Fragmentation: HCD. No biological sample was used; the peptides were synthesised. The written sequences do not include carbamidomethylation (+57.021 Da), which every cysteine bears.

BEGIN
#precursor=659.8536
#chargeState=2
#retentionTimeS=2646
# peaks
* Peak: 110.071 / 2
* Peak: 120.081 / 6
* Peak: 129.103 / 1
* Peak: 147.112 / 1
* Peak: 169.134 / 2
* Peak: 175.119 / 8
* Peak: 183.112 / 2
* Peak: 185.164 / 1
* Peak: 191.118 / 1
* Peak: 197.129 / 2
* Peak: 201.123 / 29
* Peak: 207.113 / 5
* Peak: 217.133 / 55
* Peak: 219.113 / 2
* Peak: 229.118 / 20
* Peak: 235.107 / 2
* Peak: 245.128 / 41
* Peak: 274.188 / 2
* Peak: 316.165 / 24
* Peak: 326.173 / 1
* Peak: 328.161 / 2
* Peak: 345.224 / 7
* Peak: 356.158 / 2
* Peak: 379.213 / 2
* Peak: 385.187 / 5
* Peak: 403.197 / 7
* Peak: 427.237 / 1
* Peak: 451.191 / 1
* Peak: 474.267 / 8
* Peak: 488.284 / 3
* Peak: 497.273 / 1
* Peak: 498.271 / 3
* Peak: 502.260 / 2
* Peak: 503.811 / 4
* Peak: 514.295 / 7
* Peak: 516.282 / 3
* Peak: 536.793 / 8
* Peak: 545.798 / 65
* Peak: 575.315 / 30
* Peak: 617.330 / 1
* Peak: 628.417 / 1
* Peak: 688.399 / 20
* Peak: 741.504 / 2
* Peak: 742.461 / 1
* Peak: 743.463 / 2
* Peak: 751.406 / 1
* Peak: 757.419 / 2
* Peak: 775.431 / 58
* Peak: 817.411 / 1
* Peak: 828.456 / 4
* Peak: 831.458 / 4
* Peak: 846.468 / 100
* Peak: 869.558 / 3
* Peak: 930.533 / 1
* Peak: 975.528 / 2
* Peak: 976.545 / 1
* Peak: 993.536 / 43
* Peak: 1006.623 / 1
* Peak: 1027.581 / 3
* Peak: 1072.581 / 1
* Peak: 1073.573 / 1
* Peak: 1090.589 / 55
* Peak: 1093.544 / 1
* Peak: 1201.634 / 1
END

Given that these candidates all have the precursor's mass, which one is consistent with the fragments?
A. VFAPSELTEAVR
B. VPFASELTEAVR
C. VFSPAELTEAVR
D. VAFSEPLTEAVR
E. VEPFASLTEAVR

Candidate E.

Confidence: firm, 99%
Peaks accounted for:
* 175.119 = y1
* 274.188 = y2
* 345.224 = y3
* 474.267 = y4
* 575.315 = y5
* 688.399 = y6
* 775.431 = y7
* 846.468 = y8
* 993.536 = y9
* 497.273 = y9++
* 1090.589 = y10
* 545.798 = y10++
* 229.118 = b2
* 326.173 = b3
* 757.419 = y7-H2O
* 379.213 = y7-H2O++
* 828.456 = y8-H2O
* 975.528 = y9-H2O
* 1072.581 = y10-H2O
* 536.793 = y10-H2O++
* 201.123 = a2
* 191.118 = int. FA-CO
* 217.133 = int. PF-CO
* 219.113 = int. FA
* 245.128 = int. PF
* 316.165 = int. PFA
* 403.197 = int. PFAS
* 516.282 = int. PFASL
* 617.330 = int. PFASLT
* 120.081 = imm F